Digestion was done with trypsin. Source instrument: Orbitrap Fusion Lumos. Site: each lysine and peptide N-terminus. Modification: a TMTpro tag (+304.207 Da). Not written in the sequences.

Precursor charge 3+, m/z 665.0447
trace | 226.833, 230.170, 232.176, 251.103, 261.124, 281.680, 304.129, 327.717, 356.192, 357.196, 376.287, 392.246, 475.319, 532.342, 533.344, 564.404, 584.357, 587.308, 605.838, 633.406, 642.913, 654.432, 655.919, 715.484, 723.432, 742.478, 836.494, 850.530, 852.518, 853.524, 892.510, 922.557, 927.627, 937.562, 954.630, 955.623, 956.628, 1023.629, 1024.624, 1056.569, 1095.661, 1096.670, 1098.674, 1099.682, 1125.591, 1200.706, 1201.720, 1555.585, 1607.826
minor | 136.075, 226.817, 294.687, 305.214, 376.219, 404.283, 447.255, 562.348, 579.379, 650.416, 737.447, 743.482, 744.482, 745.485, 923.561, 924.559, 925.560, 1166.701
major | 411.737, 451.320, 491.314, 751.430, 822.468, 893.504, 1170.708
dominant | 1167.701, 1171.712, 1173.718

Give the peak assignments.
451.320 y1
579.379 y2
650.416 y3
737.447 y4
850.530 y5
937.562 y6
392.246 b1
491.314 b2
751.430 b4
822.468 b5
893.504 b6
1056.569 b7
562.348 y2-NH3
281.680 y2-NH3 2+
1125.591 b8-H2O
723.432 a4
136.075 immonium Y
305.214 intact tag

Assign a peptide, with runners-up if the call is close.
SVPYAAYSLSAQK - 99%

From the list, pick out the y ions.
y1, y2, y3, y4, y5 and y6.

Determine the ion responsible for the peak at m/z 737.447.
At m/z 737.447 the ion is y4, which denotes the last 4 residues (SAQK), charge 1+.

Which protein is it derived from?
Peptidase S74 domain-containing protein (Bd2088, Q6MLC4), residues 152 to 164.

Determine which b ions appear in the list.
b1, b2, b4, b5, b6 and b7.